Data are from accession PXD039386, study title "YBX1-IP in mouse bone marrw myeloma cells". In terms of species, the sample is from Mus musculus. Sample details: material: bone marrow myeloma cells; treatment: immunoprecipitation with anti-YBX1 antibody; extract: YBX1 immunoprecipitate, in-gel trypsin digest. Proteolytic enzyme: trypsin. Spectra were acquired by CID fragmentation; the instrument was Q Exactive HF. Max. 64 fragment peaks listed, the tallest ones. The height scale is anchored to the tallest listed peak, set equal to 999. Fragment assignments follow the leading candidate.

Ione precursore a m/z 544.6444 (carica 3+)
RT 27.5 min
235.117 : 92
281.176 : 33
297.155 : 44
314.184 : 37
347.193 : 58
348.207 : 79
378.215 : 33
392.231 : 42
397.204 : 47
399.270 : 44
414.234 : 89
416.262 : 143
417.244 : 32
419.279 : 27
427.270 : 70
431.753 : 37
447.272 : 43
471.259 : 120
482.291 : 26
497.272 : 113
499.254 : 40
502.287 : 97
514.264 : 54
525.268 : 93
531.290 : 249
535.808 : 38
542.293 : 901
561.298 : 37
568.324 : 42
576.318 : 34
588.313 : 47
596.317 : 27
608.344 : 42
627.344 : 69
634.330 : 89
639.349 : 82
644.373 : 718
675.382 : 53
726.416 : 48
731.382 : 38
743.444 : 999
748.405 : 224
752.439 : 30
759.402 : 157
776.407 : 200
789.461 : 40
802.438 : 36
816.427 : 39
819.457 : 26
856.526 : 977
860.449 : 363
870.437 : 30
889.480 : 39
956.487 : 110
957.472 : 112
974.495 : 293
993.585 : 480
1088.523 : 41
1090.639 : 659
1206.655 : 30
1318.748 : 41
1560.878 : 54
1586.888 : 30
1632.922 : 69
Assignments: 235.12 [PH internal] | 297.16 [b3-NH3] | 314.18 [b3] | 348.21 [PHL internal] | 399.27 [a4] | 414.23 [GKLD internal] | 416.26 [y3] | 427.27 [b4] | 447.27 [PHLV internal] | 514.26 [y4-NH3] | 525.27 [b5-NH3] | 531.29 [y4] | 542.29 [b5] | 627.34 [y5-NH3] | 639.35 [b6] | 644.37 [y5] | 675.38 [PHLVLD internal] | 726.42 [y6-NH3] | 743.44 [y6] | 752.44 [y13^2] | 776.41 [b7] | 856.53 [y7] | 993.59 [y8] | 1090.64 [y9] | 1318.75 [y11]
Matches:
#1 (cam)-AGKLDPHLVLDQLR	0.70
#2 AGK(cam)LDPHLVLDQLR	0.20
These differ only in where the modification sits.
Precursor neutral mass: 1630.911 Da